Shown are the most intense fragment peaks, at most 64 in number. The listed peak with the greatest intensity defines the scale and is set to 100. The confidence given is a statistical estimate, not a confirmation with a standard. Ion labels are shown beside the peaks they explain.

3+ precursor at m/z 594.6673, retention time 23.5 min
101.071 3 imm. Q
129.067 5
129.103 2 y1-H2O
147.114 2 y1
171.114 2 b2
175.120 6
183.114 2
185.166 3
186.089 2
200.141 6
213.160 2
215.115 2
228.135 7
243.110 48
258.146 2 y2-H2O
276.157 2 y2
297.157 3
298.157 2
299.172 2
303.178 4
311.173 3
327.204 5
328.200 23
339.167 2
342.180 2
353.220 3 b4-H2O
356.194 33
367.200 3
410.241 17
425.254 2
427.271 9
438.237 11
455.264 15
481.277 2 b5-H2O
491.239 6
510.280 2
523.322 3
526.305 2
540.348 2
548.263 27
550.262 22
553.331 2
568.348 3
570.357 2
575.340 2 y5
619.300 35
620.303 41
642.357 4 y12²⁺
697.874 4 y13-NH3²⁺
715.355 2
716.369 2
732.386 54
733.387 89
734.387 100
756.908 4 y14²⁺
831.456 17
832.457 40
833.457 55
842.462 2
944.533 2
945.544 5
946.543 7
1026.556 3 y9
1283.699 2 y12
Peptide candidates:
1) LGVTQGTVSNHISVLEK | good, 90%
Mods: none; Elemental formula: C77H132N22O26; Monoisotopic mass: 1780.9683 Da; Mass error: +6.6 ppm; Explained intensity: 5%; Bond coverage: 7 of 16; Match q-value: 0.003; Species: Methanococcus maripaludis; Residues whose order the peaks leave open: L1-G2, T4-Q5, G6-V8, S9-I12, S13-L15
Likely co-fragmented peptide: GANLVIAGGMGAR (2+), giving 129.067 -> b2 | 175.120 -> y1 | 243.110 -> b3 | 303.178 -> y3 | 356.194 -> b4 | 455.264 -> b5 | 491.239 -> y5 | 548.263 -> y6 | 568.348 -> b6 | 619.300 -> y7 | 732.386 -> y8 | 831.456 -> y9 | 944.533 -> y10

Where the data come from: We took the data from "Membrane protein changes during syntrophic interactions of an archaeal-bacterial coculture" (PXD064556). The study's record names Nitratidesulfovibrio vulgaris str. Hildenborough and Methanococcus maripaludis S2. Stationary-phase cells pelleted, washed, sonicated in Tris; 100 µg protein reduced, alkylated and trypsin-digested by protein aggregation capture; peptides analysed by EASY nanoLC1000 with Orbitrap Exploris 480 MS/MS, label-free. Sample details: material: whole cells; medium: CCMA medium, anaerobic, 37 °C; time: stationary phase. Proteolysis was carried out with trypsin. The fragmentation method was HCD, and the measurements were made on Orbitrap Exploris 480.